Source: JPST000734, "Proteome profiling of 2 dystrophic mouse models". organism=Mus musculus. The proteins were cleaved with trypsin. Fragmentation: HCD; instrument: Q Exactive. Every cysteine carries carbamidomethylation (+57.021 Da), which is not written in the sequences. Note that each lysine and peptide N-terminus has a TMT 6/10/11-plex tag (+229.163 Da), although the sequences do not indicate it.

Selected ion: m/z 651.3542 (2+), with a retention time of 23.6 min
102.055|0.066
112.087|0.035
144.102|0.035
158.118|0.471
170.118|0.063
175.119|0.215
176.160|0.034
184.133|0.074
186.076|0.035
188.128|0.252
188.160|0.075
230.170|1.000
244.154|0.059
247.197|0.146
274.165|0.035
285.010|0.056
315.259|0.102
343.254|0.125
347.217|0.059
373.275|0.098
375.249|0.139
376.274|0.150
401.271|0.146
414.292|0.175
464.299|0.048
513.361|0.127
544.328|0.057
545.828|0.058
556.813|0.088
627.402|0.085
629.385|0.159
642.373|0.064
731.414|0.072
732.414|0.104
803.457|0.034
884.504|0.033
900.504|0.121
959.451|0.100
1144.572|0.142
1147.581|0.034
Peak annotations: 102.06 (immonium E) | 112.09 (immonium R-NH3) | 175.12 (y1) | 230.17 (whole tag) | 315.26 (a1) | 343.25 (b1) | 414.29 (b2) | 513.36 (b3) | 627.40 (b4) | 884.50 (b6) | 959.45 (y8)
Top hit: LAVNQENER, probability 99%
Modified residues: only the fixed ones; Formula: C51[13C]4H93N16[15N]O19; Calculated mass: 1300.6938 Da; Mass error: +0.0 ppm; Intensity explained: 42%; Backbone bonds with an ion: 6 of 8; Neutral mass: 1300.694 Da; Cleavage: one end was not made by the enzyme; Order taken from the database: Q5-E6, N7-E8